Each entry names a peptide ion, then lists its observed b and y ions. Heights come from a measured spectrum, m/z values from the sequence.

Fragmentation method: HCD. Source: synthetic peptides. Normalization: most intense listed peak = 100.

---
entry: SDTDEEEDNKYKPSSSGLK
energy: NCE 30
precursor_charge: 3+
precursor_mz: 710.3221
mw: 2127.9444
peak_mz: [147.113, 203.066, 304.114, 317.218, 338.187, 402.235, 419.141, 483.766, 491.282, 547.814, 548.183, 578.314, 604.835, 662.349, 675.367, 726.870, 791.391, 803.462, 855.913, 913.426, 963.950, 966.525, 1021.463, 1326.497]
int: [19, 72, 16, 5, 16, 7, 13, 4, 5, 8, 4, 6, 20, 22, 100, 38, 61, 17, 69, 66, 65, 18, 13, 6]
annotation: ["y1", "b2", "b3", "y3", "y7 2+", "y8 2+", "b4", "y9 2+", "y5", "y10 2+", "b5", "y6", "y11 2+", "y12 2+", "y7", "y13 2+", "y14 2+", "y8", "y15 2+", "y16 2+", "y17 2+", "y9", "y18 2+", "b11"]

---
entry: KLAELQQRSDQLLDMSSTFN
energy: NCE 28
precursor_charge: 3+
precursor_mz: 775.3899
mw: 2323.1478
peak_mz: [133.061, 242.186, 280.129, 585.317, 649.347, 705.889, 762.431, 819.944, 885.464, 928.980, 972.496, 1023.020, 1096.554, 1169.627]
int: [49, 4, 14, 6, 19, 43, 28, 100, 35, 23, 13, 19, 7, 6]
annotation: ["y1", "b2", "y2", "b10 2+", "b11 2+", "b12 2+", "b13 2+", "b14 2+", "b15 2+", "b16 2+", "b17 2+", "b18 2+", "b19 2+", "b10"]

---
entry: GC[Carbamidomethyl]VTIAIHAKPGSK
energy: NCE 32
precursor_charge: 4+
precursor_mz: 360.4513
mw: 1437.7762
peak_mz: [147.113, 194.613, 218.059, 234.145, 242.142, 291.166, 317.128, 362.709, 388.219, 418.175, 419.251, 454.769, 511.311, 516.314, 561.835, 587.351, 724.410, 837.494, 908.531]
int: [25, 2, 41, 8, 4, 9, 2, 100, 77, 2, 23, 41, 14, 20, 7, 44, 35, 6, 9]
annotation: ["y1", "y4 2+", "b2", "y2", "y7 3+", "y3", "b3", "y7 2+", "y4", "b4", "y8 2+", "y9 2+", "y10 2+", "y5", "y11 2+", "y6", "y7", "y8", "y9"]

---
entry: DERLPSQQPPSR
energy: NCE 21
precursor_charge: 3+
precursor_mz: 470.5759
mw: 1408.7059
peak_mz: [175.119, 180.106, 228.632, 245.077, 257.635, 262.151, 292.661, 306.161, 349.677, 356.690, 359.204, 400.206, 401.178, 413.706, 448.733, 456.257, 477.736, 505.275, 514.262, 526.262, 583.325, 584.315, 611.315, 647.847, 698.347, 712.374, 799.406, 826.405, 954.464]
int: [1, 1, 20, 3, 1, 1, 1, 3, 5, 2, 7, 1, 2, 16, 3, 100, 35, 1, 14, 2, 4, 20, 1, 1, 10, 2, 1, 16, 10]
annotation: ["y1", "y3 2+", "y4 2+", "b2", "b4 2+", "y2", "y5 2+", "b5 2+", "b6 2+", "y6 2+", "y3", "y7 2+", "b3", "b7 2+", "y8 2+", "y4", "b8 2+", "y9 2+", "b4", "b9 2+", "y10 2+", "y5", "b5", "y11 2+", "b6", "y6", "y7", "b7", "b8"]

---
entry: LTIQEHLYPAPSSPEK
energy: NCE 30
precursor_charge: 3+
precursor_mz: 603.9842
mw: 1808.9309
peak_mz: [147.113, 187.108, 215.139, 322.666, 373.208, 406.711, 460.240, 499.769, 547.272, 585.324, 613.314, 644.325, 677.836, 715.362, 722.383, 741.865, 798.407, 812.415, 835.467, 848.931, 975.478, 998.531]
int: [46, 6, 49, 35, 29, 30, 7, 8, 22, 11, 23, 100, 10, 26, 28, 15, 96, 88, 26, 55, 23, 34]
annotation: ["y1", "y3 2+", "b2", "y6 2+", "y3", "y8 2+", "y4", "b8 2+", "y5", "b5", "y11 2+", "y6", "y12 2+", "y7", "b6", "y13 2+", "y14 2+", "y8", "b7", "y15 2+", "y9", "b8"]

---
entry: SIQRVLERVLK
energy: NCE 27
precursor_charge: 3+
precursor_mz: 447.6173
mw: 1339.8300
peak_mz: [147.113, 201.123, 243.145, 258.187, 260.197, 292.679, 322.708, 329.182, 349.221, 359.265, 379.250, 428.784, 485.283, 491.793, 515.366, 541.327, 570.864, 597.870, 627.406, 644.409, 697.436, 757.493, 826.478]
int: [9, 8, 2, 3, 1, 2, 1, 1, 1, 1, 1, 1, 3, 6, 1, 11, 100, 36, 8, 6, 1, 3, 1]
annotation: ["y1", "b2", "b4 2+", "y4 2+", "y2", "b5 2+", "y5 2+", "b3", "b6 2+", "y3", "y6 2+", "y7 2+", "b4", "b8 2+", "y4", "b9 2+", "y9 2+", "b10 2+", "y10 2+", "y5", "b6", "y6", "b7"]